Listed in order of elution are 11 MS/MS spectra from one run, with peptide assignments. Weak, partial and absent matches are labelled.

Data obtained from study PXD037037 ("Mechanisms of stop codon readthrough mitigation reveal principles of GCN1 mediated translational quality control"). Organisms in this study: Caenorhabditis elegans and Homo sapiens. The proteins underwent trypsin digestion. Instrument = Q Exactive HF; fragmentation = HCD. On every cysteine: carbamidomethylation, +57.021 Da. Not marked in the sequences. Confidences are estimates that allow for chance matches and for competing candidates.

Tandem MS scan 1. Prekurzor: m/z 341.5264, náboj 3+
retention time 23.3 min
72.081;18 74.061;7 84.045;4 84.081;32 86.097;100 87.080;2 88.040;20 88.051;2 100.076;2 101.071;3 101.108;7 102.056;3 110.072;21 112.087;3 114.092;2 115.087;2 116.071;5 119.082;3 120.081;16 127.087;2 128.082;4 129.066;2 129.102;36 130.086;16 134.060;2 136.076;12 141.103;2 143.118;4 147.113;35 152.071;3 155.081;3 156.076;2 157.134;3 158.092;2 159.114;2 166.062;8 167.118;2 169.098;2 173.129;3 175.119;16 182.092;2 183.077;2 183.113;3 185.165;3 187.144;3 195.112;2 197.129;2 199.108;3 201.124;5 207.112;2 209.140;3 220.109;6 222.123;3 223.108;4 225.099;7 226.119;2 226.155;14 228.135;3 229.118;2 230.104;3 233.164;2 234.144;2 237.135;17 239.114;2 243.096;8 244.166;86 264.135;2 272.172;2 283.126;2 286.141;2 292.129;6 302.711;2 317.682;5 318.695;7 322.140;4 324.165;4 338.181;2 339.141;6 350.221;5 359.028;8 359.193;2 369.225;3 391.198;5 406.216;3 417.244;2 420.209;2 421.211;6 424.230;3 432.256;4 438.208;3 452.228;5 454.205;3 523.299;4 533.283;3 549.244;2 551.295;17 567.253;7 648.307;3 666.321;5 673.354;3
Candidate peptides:
- IVHSGGIDPK - 90%
Elemental formula: C45H75N13O14
Assignments:
m/z 72.081: imm V
m/z 74.061: y1^2+
m/z 84.081: imm K-17
m/z 86.097: imm L/I
m/z 88.040: imm D
m/z 101.108: imm K
m/z 110.072: imm H
m/z 129.102: y1-18
m/z 130.086: y1-17
m/z 147.113: y1
m/z 185.165: a2
m/z 201.124: int. ID-28
m/z 209.140: int. VH-28
m/z 225.099: int. HS
m/z 226.155: y2-18
m/z 228.135: int. GGI
m/z 229.118: int. ID
m/z 237.135: int. VH
m/z 244.166: y2
m/z 286.141: int. GID
m/z 324.165: int. VHS
m/z 339.141: int. HSGG
m/z 350.221: b3
m/z 359.193: y3
m/z 523.299: a6
m/z 533.283: b6-18
m/z 551.295: b6
m/z 673.354: y7

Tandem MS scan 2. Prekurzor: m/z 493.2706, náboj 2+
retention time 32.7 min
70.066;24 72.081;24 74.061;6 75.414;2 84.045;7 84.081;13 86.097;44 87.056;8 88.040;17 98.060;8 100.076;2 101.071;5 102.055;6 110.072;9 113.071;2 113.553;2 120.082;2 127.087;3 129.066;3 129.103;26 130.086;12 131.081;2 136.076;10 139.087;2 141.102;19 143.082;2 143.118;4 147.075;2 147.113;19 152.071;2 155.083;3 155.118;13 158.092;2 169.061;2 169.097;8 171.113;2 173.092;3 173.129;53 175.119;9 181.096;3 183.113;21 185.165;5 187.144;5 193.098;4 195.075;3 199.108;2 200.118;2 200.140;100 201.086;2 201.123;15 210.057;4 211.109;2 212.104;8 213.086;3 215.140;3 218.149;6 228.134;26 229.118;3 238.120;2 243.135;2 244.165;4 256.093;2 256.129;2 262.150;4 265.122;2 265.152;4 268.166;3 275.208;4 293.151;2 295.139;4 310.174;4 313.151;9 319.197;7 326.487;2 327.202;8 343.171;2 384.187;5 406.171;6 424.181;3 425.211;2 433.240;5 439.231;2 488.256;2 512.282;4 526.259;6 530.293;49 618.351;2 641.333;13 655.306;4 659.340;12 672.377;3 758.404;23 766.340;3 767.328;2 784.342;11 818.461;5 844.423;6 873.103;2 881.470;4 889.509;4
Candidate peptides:
- NLVEPNTAK - 99%
Elemental formula: C42H72N12O15
Assignments:
m/z 70.066: imm P
m/z 72.081: imm V
m/z 74.061: imm T
m/z 84.045: imm E-18
m/z 84.081: imm K-17
m/z 86.097: imm L/I
m/z 87.056: a1
m/z 102.055: imm E
m/z 129.103: y1-18
m/z 130.086: y1-17
m/z 147.113: y1
m/z 155.083: int. TA-18
m/z 173.092: int. TA
m/z 200.140: a2
m/z 201.123: y2-17
m/z 211.109: b2-17
m/z 212.104: int. PN
m/z 218.149: y2
m/z 228.134: b2
m/z 229.118: int. VE
m/z 295.139: int. PNT-18
m/z 310.174: b3-17
m/z 313.151: int. PNT
m/z 319.197: y3
m/z 327.202: b3
m/z 384.187: int. PNTA
m/z 433.240: y4
m/z 512.282: y5-18
m/z 530.293: y5
m/z 659.340: y6
m/z 758.404: y7

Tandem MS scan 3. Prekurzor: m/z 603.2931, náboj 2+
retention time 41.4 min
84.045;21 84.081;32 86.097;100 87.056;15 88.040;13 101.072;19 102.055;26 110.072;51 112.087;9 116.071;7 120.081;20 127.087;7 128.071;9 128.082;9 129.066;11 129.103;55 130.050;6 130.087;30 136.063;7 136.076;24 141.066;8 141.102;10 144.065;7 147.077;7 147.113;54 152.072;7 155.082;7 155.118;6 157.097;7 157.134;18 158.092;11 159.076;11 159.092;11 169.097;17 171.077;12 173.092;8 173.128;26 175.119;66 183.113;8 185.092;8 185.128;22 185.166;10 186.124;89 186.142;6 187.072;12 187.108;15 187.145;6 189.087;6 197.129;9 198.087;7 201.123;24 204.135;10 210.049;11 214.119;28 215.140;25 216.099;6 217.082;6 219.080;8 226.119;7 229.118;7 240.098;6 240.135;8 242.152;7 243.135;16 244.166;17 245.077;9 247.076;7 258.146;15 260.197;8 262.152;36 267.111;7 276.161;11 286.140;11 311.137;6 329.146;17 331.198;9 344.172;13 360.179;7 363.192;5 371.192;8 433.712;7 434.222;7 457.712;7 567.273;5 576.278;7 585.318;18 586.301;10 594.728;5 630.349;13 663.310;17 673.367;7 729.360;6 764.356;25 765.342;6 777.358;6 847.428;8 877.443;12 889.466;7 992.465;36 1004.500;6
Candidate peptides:
- NVDLTSQADSR - 99%
Elemental formula: C47H80N16O21
Assignments:
m/z 84.045: imm Q-17
m/z 86.097: imm L/I
m/z 87.056: a1
m/z 88.040: imm D
m/z 101.072: imm Q
m/z 112.087: imm R-17
m/z 158.092: y1-17
m/z 175.119: y1
m/z 186.124: a2
m/z 214.119: b2
m/z 262.152: y2
m/z 311.137: b3-18
m/z 329.146: b3
m/z 576.278: y5
m/z 663.310: y6
m/z 764.356: y7
m/z 877.443: y8
m/z 992.465: y9

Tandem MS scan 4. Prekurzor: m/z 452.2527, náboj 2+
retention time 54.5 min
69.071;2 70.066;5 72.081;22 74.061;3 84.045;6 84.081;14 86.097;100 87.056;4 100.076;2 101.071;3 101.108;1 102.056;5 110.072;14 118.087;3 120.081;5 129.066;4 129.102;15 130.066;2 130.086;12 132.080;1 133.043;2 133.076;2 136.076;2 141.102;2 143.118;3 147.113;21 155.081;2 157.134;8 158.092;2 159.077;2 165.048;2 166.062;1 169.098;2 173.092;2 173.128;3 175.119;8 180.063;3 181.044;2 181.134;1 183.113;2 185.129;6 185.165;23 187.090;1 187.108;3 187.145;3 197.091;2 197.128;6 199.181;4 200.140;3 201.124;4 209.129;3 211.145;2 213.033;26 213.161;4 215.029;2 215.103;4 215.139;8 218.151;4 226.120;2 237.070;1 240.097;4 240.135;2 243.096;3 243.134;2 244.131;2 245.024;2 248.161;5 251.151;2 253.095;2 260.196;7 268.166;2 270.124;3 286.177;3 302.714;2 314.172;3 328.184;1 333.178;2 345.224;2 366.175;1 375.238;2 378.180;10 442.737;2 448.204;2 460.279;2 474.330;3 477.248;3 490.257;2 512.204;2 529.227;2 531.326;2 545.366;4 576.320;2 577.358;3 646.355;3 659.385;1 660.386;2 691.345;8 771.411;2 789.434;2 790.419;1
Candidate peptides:
- LVDVVCAK - 99%
Elemental formula: C39H70N10O12S
Assignments:
m/z 72.081: imm V
m/z 84.081: imm K-17
m/z 86.097: imm L/I
m/z 101.108: imm K
m/z 129.102: y1-18
m/z 130.086: y1-17
m/z 133.043: imm C(cam)
m/z 147.113: y1
m/z 185.165: a2
m/z 187.108: int. VD-28
m/z 200.140: y2-18
m/z 201.124: y2-17
m/z 213.161: b2
m/z 215.103: int. VD
m/z 218.151: y2
m/z 314.172: int. VDV
m/z 328.184: b3
m/z 378.180: y3
m/z 477.248: y4
m/z 576.320: y5
m/z 691.345: y6
m/z 790.419: y7

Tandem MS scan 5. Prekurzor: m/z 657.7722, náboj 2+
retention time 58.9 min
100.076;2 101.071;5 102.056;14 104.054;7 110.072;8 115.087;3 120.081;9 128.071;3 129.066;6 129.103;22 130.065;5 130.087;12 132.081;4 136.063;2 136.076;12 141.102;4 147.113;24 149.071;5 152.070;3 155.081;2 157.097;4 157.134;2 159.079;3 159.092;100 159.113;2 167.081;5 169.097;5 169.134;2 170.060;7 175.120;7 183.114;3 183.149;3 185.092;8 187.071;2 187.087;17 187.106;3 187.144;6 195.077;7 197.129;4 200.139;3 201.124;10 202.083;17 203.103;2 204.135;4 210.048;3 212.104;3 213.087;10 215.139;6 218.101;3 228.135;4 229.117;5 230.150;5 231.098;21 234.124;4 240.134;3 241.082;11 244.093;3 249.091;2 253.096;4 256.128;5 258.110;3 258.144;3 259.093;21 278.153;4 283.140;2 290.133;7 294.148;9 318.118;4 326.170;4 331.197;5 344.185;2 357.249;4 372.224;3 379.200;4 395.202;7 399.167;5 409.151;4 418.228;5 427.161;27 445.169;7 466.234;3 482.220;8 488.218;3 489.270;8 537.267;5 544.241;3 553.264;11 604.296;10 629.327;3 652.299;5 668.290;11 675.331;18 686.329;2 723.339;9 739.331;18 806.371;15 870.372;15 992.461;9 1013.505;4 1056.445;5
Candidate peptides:
- EEWMADASTM(ox)K - 80%
- EEWM(ox)ADASTMK - 20%
These differ only in where the modification sits.
Assignments for the leading candidate:
m/z 102.056: a1
m/z 104.054: imm M
m/z 129.103: y1-18
m/z 130.087: y1-17
m/z 147.113: y1
m/z 159.092: imm W
m/z 187.071: int. AD
m/z 230.150: y2-64
m/z 231.098: a2
m/z 241.082: b2-18
m/z 249.091: int. TM(ox)
m/z 258.110: int. ADA
m/z 259.093: b2
m/z 294.148: y2
m/z 331.197: y3-64
m/z 395.202: y3
m/z 418.228: y4-64
m/z 427.161: b3-18
m/z 445.169: b3
m/z 482.220: y4
m/z 489.270: y5-64
m/z 553.264: y5
m/z 604.296: y6-64
m/z 668.290: y6
m/z 675.331: y7-64
m/z 739.331: y7
m/z 806.371: y8-64
m/z 870.372: y8
m/z 1056.445: y9

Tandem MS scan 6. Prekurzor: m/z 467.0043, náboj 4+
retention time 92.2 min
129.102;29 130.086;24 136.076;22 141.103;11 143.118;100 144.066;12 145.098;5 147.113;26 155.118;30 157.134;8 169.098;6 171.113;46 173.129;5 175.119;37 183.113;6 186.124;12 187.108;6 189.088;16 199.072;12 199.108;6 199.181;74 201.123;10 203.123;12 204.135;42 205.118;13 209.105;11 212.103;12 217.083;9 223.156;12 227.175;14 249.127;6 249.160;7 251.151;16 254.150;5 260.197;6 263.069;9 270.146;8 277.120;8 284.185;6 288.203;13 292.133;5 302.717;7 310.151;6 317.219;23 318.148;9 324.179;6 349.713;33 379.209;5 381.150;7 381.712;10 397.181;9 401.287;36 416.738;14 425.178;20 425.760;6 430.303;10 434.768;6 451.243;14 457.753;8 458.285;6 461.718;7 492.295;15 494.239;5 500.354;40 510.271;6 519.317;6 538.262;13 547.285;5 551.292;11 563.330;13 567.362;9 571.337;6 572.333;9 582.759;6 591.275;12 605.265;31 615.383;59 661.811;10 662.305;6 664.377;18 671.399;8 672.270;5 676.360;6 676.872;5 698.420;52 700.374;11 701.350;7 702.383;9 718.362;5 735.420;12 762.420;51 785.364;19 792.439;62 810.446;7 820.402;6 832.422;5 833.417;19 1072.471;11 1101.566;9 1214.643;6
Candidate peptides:
- LIDTAHLYQNEHIIGK - 98%
Elemental formula: C84H133N23O25
Assignments:
m/z 129.102: y1-18
m/z 130.086: y1-17
m/z 136.076: imm Y
m/z 147.113: y1
m/z 186.124: y2-18
m/z 187.108: y2-17
m/z 199.181: a2
m/z 204.135: y2
m/z 227.175: b2
m/z 284.185: y5^2+
m/z 310.151: int. TAH
m/z 317.219: y3
m/z 381.150: int. NEH
m/z 425.178: int. DTAH
m/z 430.303: y4
m/z 451.243: y11^3+
m/z 494.239: int. NEHI
m/z 551.292: y9^2+
m/z 567.362: y5
m/z 676.360: y11^2+
m/z 718.362: b12^2+
m/z 792.439: y7-18
m/z 810.446: y7
m/z 1101.566: y9
m/z 1214.643: y10
Apparently also in the isolation window: GIM(ox)DVLIR (2+, m/z 466.77): b2 171.113, y1 175.119, y2 288.203, b3 318.148, y3 401.287, y4 500.354, y5 615.383, y6 762.420

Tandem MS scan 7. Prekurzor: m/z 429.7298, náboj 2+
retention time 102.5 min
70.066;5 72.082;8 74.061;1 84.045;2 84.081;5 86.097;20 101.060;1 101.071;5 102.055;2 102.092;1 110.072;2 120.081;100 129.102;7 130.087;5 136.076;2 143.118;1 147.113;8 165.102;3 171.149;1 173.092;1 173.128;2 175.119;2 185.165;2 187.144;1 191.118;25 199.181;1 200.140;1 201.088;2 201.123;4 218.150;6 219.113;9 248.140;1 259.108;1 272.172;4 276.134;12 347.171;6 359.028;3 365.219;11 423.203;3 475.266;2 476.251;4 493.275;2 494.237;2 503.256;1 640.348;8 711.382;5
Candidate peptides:
- FAFQFAK - 99%
Elemental formula: C44H59N9O9
Assignments:
m/z 84.045: imm Q-17
m/z 84.081: imm K-17
m/z 101.071: imm Q
m/z 120.081: imm F
m/z 129.102: y1-18
m/z 130.087: y1-17
m/z 147.113: y1
m/z 191.118: a2
m/z 200.140: y2-18
m/z 201.123: y2-17
m/z 218.150: y2
m/z 219.113: b2
m/z 248.140: int. FQ-28
m/z 276.134: int. FQ
m/z 347.171: int. AFQ
m/z 365.219: y3
m/z 423.203: int. FQF
m/z 475.266: y4-18
m/z 476.251: y4-17
m/z 493.275: y4
m/z 494.237: b4
m/z 640.348: y5
m/z 711.382: y6

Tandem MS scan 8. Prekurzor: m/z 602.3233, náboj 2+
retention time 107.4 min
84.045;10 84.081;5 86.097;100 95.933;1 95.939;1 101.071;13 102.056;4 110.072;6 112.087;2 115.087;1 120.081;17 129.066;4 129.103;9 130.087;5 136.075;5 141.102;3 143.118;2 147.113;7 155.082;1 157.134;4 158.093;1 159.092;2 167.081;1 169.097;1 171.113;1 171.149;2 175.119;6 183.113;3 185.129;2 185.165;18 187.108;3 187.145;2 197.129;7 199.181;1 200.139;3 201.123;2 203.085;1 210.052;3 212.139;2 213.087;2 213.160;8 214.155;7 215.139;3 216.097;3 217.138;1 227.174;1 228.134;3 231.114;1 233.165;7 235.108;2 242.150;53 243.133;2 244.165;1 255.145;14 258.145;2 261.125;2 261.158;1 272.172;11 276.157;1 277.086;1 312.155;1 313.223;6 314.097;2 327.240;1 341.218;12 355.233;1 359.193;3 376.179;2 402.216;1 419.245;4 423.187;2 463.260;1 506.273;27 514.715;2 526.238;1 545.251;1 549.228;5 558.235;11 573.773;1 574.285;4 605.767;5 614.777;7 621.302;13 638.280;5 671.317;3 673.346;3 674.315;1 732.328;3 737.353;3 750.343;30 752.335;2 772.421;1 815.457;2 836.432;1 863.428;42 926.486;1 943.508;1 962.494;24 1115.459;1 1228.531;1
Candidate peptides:
- GAIVIEDSFPR - 99%
Elemental formula: C54H86N14O17
Assignments:
m/z 84.045: imm E-18
m/z 86.097: imm L/I
m/z 101.071: a2
m/z 102.056: imm E
m/z 112.087: imm R-17
m/z 120.081: imm F
m/z 129.066: b2
m/z 157.134: int. AI-28
m/z 158.093: y1-17
m/z 175.119: y1
m/z 185.129: int. AI
m/z 185.165: int. IV-28
m/z 213.160: int. IV
m/z 214.155: a3
m/z 215.139: int. IE-28
m/z 235.108: int. SF
m/z 242.150: b3
m/z 243.133: int. IE
m/z 255.145: y2-17
m/z 272.172: y2
m/z 313.223: a4
m/z 341.218: b4
m/z 402.216: y3-17
m/z 419.245: y3
m/z 506.273: y4
m/z 621.302: y5
m/z 732.328: y6-18
m/z 750.343: y6
m/z 863.428: y7
m/z 962.494: y8

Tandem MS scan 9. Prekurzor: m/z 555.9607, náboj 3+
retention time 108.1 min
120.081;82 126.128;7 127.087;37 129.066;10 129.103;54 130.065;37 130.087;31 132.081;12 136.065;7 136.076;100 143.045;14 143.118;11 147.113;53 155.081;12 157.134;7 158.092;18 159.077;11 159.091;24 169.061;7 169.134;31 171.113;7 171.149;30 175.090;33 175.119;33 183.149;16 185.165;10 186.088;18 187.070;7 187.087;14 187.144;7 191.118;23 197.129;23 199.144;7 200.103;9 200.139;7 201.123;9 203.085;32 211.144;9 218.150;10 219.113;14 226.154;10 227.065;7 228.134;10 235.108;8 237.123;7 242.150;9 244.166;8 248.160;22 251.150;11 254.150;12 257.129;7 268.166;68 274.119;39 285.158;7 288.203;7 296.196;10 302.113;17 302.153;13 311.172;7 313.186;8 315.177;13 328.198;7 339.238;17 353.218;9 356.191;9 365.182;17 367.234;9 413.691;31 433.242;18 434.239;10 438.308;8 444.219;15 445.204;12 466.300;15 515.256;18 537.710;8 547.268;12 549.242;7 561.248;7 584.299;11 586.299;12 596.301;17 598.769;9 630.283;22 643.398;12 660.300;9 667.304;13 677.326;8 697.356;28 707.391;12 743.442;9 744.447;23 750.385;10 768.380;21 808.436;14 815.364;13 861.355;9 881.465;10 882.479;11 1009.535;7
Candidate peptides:
- AMVVNAAQLATYSQAK - 99%
Elemental formula: C72H120N20O23S
Assignments:
m/z 129.103: y1-18
m/z 130.087: y1-17
m/z 136.076: imm Y
m/z 147.113: y1
m/z 175.090: a2
m/z 200.139: y2-18
m/z 201.123: y2-17
m/z 203.085: b2
m/z 218.150: y2
m/z 285.158: int. VNA
m/z 302.153: b3
m/z 313.186: int. VVN
m/z 328.198: y3-18
m/z 356.191: int. VNAA
m/z 433.242: y4
m/z 515.256: b5
m/z 586.299: b6
m/z 596.301: y5
m/z 697.356: y6
m/z 750.385: y7-18
m/z 768.380: y7
m/z 881.465: y8
m/z 1009.535: y9

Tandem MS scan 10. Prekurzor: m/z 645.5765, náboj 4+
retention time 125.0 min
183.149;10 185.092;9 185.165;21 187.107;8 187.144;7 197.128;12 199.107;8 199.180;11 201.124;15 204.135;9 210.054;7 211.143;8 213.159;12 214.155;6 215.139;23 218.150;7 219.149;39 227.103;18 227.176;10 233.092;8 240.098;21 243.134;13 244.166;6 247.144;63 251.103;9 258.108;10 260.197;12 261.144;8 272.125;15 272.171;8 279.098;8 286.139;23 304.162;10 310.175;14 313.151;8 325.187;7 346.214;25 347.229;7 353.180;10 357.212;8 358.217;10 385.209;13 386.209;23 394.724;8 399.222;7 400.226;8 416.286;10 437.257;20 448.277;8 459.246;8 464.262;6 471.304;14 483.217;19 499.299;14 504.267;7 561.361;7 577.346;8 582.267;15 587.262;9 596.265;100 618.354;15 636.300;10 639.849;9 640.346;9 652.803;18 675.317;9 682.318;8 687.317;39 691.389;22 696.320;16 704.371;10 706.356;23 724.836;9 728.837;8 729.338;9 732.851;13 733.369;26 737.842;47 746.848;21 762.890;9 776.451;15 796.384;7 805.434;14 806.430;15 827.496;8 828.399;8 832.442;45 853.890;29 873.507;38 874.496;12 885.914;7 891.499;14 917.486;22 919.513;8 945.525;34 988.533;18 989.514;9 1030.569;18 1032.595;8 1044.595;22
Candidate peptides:
- ERRDNYMPEISTVDPSQLTSIK - 99%
Elemental formula: C109H179N31O39S
Assignments:
m/z 260.197: y2
m/z 313.151: int. PSQ
m/z 347.229: y3
m/z 437.257: y8^2+
m/z 448.277: y4
m/z 483.217: b7^2+
m/z 561.361: y5
m/z 587.262: b9-18^2+
m/z 596.265: b9^2+
m/z 652.803: b10^2+
m/z 687.317: b11-18^2+
m/z 696.320: b11^2+
m/z 737.842: b12-18^2+
m/z 746.848: b12^2+
m/z 776.451: y7
m/z 796.384: b13^2+
m/z 853.890: b14^2+
m/z 873.507: y8
m/z 988.533: y9

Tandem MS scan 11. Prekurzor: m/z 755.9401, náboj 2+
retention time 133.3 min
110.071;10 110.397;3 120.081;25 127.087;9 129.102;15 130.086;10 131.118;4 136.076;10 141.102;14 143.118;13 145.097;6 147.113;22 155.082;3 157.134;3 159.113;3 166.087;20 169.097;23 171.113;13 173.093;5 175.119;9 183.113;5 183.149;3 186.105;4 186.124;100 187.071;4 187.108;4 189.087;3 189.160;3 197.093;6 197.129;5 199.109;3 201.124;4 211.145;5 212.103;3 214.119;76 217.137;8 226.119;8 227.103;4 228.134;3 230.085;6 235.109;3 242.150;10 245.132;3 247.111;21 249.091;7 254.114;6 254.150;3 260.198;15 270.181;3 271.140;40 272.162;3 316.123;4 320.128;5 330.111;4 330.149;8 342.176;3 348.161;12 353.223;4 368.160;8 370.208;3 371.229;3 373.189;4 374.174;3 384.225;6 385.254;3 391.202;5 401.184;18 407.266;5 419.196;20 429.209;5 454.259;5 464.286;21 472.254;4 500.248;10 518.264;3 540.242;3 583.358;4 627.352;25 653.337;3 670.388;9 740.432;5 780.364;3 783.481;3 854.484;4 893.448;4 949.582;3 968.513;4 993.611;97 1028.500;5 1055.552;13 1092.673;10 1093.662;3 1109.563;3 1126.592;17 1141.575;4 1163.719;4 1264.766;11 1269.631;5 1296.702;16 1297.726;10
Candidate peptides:
- VM(ox)TAVPLLSPTPLR - 99%
Elemental formula: C68H119N17O19S
Assignments:
m/z 175.119: y1
m/z 183.113: b2-64
m/z 247.111: b2
m/z 254.150: int. TAV-18
m/z 272.162: int. TAV
m/z 320.128: int. M(ox)TA
m/z 330.149: b3-18
m/z 348.161: b3
m/z 385.254: y3
m/z 391.202: a4
m/z 401.184: b4-18
m/z 419.196: b4
m/z 500.248: b5-18
m/z 518.264: b5
m/z 583.358: y5
m/z 670.388: y6
m/z 783.481: y7
m/z 993.611: y9
m/z 1092.673: y10
m/z 1163.719: y11
m/z 1264.766: y12
Apparently also in the isolation window: NVGLASNNIYGFIK (2+, m/z 755.41): y1 147.113, b2 214.119, y2 260.198, b3 271.140, b4 384.225, y3 407.266, y4 464.286, y5 627.352, y6 740.432, y7 854.484, y9 1055.552, y10 1126.592, y12 1296.702